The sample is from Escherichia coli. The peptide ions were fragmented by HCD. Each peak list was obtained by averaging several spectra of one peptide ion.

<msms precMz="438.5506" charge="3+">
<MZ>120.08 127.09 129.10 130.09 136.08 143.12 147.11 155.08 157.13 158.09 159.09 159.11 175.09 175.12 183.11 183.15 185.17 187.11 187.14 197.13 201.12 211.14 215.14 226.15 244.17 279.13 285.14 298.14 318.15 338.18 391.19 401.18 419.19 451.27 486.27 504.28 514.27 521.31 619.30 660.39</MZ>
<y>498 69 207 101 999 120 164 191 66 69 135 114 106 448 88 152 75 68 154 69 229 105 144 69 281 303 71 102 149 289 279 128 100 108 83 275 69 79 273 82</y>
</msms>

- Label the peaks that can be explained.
  y1 +R = 175.12, y3 +SE = 391.19, y4 +L = 504.28, y5 +D = 619.30, b2 +PG = 155.08, b3 +Y = 318.15, b4 +T = 419.19, y1-NH3 = 158.09, y4-H2O = 486.27, b4-H2O = 401.18, b5-H2O = 514.27, a2 = 127.09, int LS-H2O = 183.11, int TL-CO = 187.14, int TL-H2O = 197.13, int LS = 201.12, int TL = 215.14, Imm-Y = 136.08

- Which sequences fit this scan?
  PGYTLYDLSER
Estimated confidence: 0.99

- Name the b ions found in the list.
  b2, b3 and b4.

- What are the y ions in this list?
  y1, y3, y4 and y5.

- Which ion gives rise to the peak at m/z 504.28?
  You are looking at y4 at m/z 504.28, which corresponds to the last 4 residues (LSER), charge 1+.

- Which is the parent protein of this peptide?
  Glutamate decarboxylase alpha (gadA, P69908), residues 388 to 398 (shared; other genes: 1).